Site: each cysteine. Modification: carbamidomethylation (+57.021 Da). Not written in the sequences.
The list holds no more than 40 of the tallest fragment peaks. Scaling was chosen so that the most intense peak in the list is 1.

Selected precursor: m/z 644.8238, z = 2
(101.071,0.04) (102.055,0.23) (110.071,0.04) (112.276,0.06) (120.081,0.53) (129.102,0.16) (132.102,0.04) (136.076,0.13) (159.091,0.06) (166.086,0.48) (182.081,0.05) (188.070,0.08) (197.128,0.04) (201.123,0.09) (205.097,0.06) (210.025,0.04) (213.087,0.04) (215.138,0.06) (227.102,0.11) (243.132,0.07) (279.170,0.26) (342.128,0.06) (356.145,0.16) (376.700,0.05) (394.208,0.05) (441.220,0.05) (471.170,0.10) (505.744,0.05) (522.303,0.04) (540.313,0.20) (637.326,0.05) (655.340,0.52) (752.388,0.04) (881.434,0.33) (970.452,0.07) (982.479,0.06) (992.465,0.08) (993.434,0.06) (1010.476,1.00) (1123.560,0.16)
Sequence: KGGPTVDPEELF
Confidence in the match: 99%
Other candidates: none
Modifications: none; Formula: C58H89N13O20; Theoretical neutral mass: 1287.6347 Da; Precursor error: -1.3 ppm; Matched intensity: 83%; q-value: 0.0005; Precursor neutral mass: 1287.633 Da
Peak labels: {"102.055": "imm E", "120.081": "imm F", "166.086": "y1", "201.123": "int(TV)", "213.087": "int(DP)", "215.138": "int(EL-CO)", "227.102": "int(PE)", "243.132": "int(EL)", "279.170": "y2", "342.128": "int(DPE)", "356.145": "int(PEE)", "376.700": "b8++", "441.220": "b9++", "471.170": "int(DPEE)", "505.744": "b10++", "522.303": "b6-H2O", "540.313": "b6", "637.326": "b7-H2O", "655.340": "b7", "752.388": "b8", "881.434": "b9", "982.479": "a10", "992.465": "b10-H2O", "1010.476": "b10", "1123.560": "b11"}

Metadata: Taxon: Homo sapiens. Sarkosyl-insoluble filaments were extracted from cortex of individuals with FTLD-TDP Type C and analysed by chymotryptic peptide mass spectrometry. The aim was to identify the proteins that make up the filaments, including ANXA11 together with TDP-43. Runs are STAGE-tip peptide fractions from two individuals. Conditions of this sample: material: prefrontal cortex, sarkosyl-insoluble filament extract; clinical group: FTLD-TDP type C; extract: sarkosyl-insoluble, chymotrypsin digest; fraction: 2. The proteins were cleaved with chymotrypsin. Fragment spectra were generated by HCD and measured on Q Exactive Plus.